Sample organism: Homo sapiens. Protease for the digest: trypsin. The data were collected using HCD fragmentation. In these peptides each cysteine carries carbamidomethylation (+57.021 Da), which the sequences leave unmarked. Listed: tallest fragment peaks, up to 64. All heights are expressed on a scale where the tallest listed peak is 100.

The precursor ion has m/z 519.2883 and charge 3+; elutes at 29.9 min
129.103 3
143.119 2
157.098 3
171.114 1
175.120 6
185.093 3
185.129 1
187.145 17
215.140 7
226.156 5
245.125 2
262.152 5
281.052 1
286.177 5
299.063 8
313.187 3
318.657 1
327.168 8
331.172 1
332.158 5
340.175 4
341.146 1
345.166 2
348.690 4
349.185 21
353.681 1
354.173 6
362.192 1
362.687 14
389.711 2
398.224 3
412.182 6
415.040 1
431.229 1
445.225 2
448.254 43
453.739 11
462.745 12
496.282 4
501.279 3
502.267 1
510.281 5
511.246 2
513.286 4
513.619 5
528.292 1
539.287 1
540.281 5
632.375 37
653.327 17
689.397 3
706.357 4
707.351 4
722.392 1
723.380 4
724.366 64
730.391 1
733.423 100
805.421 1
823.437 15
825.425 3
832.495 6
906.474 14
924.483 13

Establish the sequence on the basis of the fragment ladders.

A precursor at m/z 519.2883 with charge 3+ means a neutral mass of 1554.843 Da.

Stepping through the y ions from the C-terminus, beginning from water plus a proton (19.018):
y1 175.120: +156.102 = R
y2 262.152: +87.032 = S
y3 349.185: +87.033 = S
y4 448.254: +99.069 = V
y6 632.375: +184.121 = maybe A + L/I; order not shown
y7 733.423: +101.048 = T
y8 832.495: +99.072 = V
Remainder from the last y ion to MH+: 723.36 = a gap, not read here

Here is the b series, read from the N-terminus and starting from a proton (1.007):
b2 185.093: +184.086 = maybe P + S; order not shown
b3 313.187: +128.094 = K
b5 539.287: +226.100 = maybe E + P; order not shown
b6 653.327: +114.040 = N
b7 724.366: +71.039 = A
b8 823.437: +99.071 = V
b9 924.483: +101.046 = T

Together the steps give [184.086 Da]K[226.100 Da]NAVT[184.121 Da]VSSR, with each open stretch written as its mass.

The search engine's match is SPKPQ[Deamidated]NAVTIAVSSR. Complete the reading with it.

SP weighs 184.085, for the gap of 184.086.
PQ[Deamidated] weighs 226.095, for the gap of 226.100.
IA weighs 184.121, for the gap of 184.121.
Whole peptide: calculated 1554.837 Da, measured 1554.843.

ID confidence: 90%
Competing matches: SPKPQN[Deamidated]AVTIAVSSR (prob. 10%)
Fragment matches for the leading candidate: int. AV-CO = 143.119 | b3^2+ = 157.098 | int. AV = 171.114 | y1 = 175.120 | b2 = 185.093 | int. IA = 185.129 | int. TI-CO = 187.145 | int. TI = 215.140 | int. PK = 226.156 | y2-NH3 = 245.125 | y2 = 262.152 | int. TIA = 286.177 | b3 = 313.187 | b6-NH3^2+ = 318.657 | b6^2+ = 327.168 | y3-H2O = 331.172 | y3-NH3 = 332.158 | int. PQ[Deamidated]N = 341.146 | y3 = 349.185 | b7-H2O^2+ = 353.681 | b7-NH3^2+ = 354.173 | b7^2+ = 362.687 | int. PQ[Deamidated]NA = 412.182 | y4-NH3 = 431.229 | y4 = 448.254 | b9-H2O^2+ = 453.739 | b9^2+ = 462.745 | y5-H2O = 501.279 | y5-NH3 = 502.267 | b10-H2O^2+ = 510.281 | precursor-H2O^3+ = 513.286 | precursor-H2O^3+ iso1 = 513.619 | b5 = 539.287 | y6 = 632.375 | b6 = 653.327 | b7-H2O = 706.357 | b7 = 724.366 | y7 = 733.423 | b8-H2O = 805.421 | b8 = 823.437 | y8 = 832.495 | b9-H2O = 906.474 | b9 = 924.483